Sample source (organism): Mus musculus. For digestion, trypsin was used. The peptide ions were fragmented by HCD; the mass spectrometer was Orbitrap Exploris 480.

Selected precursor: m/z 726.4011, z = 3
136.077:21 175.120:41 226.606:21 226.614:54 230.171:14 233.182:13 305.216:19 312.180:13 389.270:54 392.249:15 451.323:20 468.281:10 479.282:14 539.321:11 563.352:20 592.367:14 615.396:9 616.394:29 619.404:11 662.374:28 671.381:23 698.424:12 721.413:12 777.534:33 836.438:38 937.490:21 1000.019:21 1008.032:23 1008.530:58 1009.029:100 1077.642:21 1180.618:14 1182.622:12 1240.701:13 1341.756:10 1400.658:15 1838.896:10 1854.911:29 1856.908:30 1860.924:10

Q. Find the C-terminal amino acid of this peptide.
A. Arginine, symbol R.

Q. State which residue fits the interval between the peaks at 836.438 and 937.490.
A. A gap of 101.052 fits threonine (T), residue mass 101.048.

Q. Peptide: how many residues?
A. 15 residues long.

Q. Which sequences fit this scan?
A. [+304.2071]-SSLEDTYGAGDGLK[+304.2071]R
How sure: 0.99

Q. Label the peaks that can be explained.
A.
- 136.08: Y immonium
- 175.12: y_1
- 305.22: cleaved tag
- 389.27: y_4²⁺
- 392.25: b_1
- 479.28: b_2
- 539.32: y_8²⁺
- 592.37: b_3
- 662.37: y_10-H2O²⁺
- 671.38: y_10²⁺
- 721.41: b_4
- 777.53: y_4
- 836.44: b_5
- 937.49: b_6
- 1077.64: y_8
- 1240.70: y_9
- 1341.76: y_10
- 1400.66: b_11

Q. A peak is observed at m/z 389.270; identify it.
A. Peak at m/z 389.270, assigned y_4²⁺: the last 4 residues (GLKR), charge 2+.

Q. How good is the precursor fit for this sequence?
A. The deviation from the calculated m/z of 726.3946 is +8.9 ppm.